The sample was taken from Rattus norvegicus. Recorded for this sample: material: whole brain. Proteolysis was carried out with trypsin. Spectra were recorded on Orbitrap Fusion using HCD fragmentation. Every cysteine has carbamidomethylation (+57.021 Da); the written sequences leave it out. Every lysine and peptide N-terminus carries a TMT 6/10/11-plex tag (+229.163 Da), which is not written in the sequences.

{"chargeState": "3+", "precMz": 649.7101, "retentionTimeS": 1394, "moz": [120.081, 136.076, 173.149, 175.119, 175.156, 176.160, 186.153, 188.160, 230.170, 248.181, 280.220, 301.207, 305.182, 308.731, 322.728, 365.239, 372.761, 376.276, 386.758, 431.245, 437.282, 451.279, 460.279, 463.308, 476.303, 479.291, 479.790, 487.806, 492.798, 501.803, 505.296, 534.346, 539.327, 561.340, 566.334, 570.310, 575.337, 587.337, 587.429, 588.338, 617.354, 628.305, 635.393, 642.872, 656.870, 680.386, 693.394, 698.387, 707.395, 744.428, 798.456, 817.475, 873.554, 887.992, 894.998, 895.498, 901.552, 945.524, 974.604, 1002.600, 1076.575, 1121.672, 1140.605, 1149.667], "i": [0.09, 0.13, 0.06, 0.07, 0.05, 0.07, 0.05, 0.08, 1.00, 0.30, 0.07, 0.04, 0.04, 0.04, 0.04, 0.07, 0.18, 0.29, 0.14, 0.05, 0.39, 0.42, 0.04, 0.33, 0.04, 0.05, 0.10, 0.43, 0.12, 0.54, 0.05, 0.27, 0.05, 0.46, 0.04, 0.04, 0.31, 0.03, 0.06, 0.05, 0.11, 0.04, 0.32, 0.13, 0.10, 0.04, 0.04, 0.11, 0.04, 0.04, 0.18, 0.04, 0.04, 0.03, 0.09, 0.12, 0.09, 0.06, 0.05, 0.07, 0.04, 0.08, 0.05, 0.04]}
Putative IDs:
  KGQETFYTASK (99%)
Formula: C80[13C]12H146N17[15N]3O25
Theoretical neutral mass: 1946.1082 Da
Error: +0.2 ppm
Share of listed intensity explained: 57%
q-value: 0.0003
Ions assigned: y1 = 376.28 | y2 = 463.31 | y3 = 534.35 | y4 = 635.39 | y5 = 798.46 | y6 = 945.52 | b1 = 587.43 | b2^2 = 322.73 | b3^2 = 386.76 | b4 = 901.55 | b4^2 = 451.28 | b5 = 1002.60 | b5^2 = 501.80 | b6 = 1149.67 | b6^2 = 575.34 | b7^2 = 656.87 | b8^2 = 707.40 | b5-H2O^2 = 492.80 | b6-H2O^2 = 566.33 | b8-H2O^2 = 698.39 | a4 = 873.55 | a5 = 974.60 | a6 = 1121.67 | immonium F = 120.08 | immonium Y = 136.08 | tag ion = 230.17